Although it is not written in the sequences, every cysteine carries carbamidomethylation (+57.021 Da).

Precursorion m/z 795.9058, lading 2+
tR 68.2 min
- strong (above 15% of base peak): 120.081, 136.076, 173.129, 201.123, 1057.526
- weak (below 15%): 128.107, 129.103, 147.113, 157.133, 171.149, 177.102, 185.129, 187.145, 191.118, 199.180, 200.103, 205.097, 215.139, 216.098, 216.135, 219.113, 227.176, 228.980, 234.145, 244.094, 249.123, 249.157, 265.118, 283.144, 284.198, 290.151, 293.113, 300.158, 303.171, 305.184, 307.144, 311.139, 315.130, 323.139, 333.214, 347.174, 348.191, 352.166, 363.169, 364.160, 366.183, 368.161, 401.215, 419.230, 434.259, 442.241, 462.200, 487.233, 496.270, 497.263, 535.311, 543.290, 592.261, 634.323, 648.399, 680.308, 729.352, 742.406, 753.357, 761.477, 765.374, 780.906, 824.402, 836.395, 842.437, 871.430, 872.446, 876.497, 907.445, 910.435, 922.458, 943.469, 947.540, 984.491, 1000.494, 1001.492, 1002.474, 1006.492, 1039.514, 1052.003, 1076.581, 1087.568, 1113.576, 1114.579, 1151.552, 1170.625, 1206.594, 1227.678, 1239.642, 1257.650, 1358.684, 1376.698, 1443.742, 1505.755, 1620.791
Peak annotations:
147.11	y1
234.15	y2
333.21	y3
434.26	y4
535.31	y5
648.40	y6
761.48	y7
876.50	y8
947.54	y9
1076.58	y10
1239.64	y11
1443.74	y13
205.10	b2
352.17	b3
129.10	y1-H2O
216.14	y2-H2O
177.10	a2
300.16	internal-ADL
368.16	internal-GFY
120.08	imm(F)
136.08	imm(Y)
Possible identities:
- FGFYEADLITTVSK - 99%
Modifications: none; Molecular formula: C75H111N15O23; Calculated mass: 1589.7977 Da; Precursor mass error: -0.4 ppm; Matched intensity: 40%; Residues whose order the peaks leave open: none
Looks chimeric with: TVFAFAQDFTSIGGTLGETHASK (3+, m/z 795.73): b2 201.12, y3 305.18, b3 348.19, b4 419.23, y4 442.24, y5 543.29, y7 729.35, y8 842.44, y11 1057.53, y13 1257.65, y14 1358.68, y15 1505.76, y16 1620.79

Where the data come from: Recorded for this sample: organism: Metallosphaera javensis and Candidatus Micrarchaeota ARM-1; material: whole cells; treatment: co-culture with symbiont ARM-1. Protease: trypsin. Fragmentation: HCD; instrument: Orbitrap Exploris 480.